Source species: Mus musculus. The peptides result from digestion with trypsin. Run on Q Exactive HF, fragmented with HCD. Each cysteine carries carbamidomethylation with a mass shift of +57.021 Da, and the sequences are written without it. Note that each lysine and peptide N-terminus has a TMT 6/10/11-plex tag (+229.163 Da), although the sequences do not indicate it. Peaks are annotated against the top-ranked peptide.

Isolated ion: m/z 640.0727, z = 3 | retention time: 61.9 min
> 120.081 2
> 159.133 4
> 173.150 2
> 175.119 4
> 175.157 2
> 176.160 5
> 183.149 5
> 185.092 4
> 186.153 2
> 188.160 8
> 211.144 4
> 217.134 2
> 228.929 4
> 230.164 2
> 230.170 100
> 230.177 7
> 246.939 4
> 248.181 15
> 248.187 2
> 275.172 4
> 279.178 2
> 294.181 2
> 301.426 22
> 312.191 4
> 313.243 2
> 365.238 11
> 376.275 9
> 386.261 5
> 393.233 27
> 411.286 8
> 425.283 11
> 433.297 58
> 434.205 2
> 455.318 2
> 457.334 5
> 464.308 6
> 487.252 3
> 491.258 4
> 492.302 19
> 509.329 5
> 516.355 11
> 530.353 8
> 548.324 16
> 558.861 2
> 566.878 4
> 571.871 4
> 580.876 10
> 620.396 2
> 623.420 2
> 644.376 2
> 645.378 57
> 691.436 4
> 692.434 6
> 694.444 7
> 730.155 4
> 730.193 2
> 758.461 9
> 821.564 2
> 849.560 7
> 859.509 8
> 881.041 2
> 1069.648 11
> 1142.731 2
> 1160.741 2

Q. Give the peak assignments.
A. int(PI-CO) (183.15); int(PI) (211.14); cleaved tag (230.17); int(PIT-H2O) (294.18); int(PIT) (312.19); a1+ (365.24); y1+ (376.28); b1+ (393.23); b3++ (425.28); y2+ (433.30); int(KP) (455.32); int(VK) (457.33); a2+ (464.31); b2+ (492.30); y10+++ (509.33); b5++ (530.35); y3+ (548.32); b6-H2O++ (571.87); b6++ (580.88); y4+ (645.38); y5+ (758.46); a3+ (821.56); b3+ (849.56); y6+ (859.51); y8+ (1069.65); b6-H2O+ (1142.73); b6+ (1160.74)

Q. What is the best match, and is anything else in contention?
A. YVKPITLPDGK - 99%